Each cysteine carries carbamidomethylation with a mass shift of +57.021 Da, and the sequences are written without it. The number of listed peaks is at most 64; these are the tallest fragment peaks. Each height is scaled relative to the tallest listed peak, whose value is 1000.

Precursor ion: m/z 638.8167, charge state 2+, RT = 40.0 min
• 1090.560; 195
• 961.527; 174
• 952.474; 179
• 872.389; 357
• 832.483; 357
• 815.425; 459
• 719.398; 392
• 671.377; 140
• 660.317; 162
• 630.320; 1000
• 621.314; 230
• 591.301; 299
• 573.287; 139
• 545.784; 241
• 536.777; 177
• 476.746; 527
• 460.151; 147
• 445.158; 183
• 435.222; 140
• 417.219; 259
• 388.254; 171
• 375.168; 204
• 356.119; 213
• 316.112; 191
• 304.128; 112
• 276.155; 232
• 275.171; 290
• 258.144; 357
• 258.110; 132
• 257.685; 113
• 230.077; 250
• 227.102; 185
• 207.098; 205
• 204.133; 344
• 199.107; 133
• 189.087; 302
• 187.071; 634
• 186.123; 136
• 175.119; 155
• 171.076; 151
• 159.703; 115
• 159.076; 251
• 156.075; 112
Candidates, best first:
1) GEEEIKDTVEK	0.99
Mass error: -0.5 ppm; Share of listed intensity explained: 36%; Backbone bonds with an ion: 6 of 10; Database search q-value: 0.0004; Source protein: Peptide maturation (pmbA, O67719); Taxon: Aquifex aeolicus; Neutral mass: 1275.619 Da; Specificity: one end was not made by the enzyme
Marked peaks: 187.071 (b2), 719.398 (y6), 832.483 (y7), 258.144 (y2-H2O), 591.301 (y5), 159.076 (a2), 545.784 (y9²⁺), 276.155 (y2), 1090.560 (y9), 316.112 (b3), 445.158 (b4), 536.777 (y9-H2O²⁺), 961.527 (y8), 573.287 (y5-H2O)

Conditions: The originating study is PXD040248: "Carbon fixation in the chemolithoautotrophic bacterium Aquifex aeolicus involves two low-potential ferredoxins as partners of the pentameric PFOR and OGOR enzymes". Taxon: Aquifex aeolicus. The sample: strain: VF5; material: cells; medium: SME mineral medium with thiosulfate under H2/CO2; time: late exponential phase; extract: total protein extract (5% SDS), S-Trap digestion. Proteins were subjected to digestion with trypsin. Acquired on Q Exactive with HCD.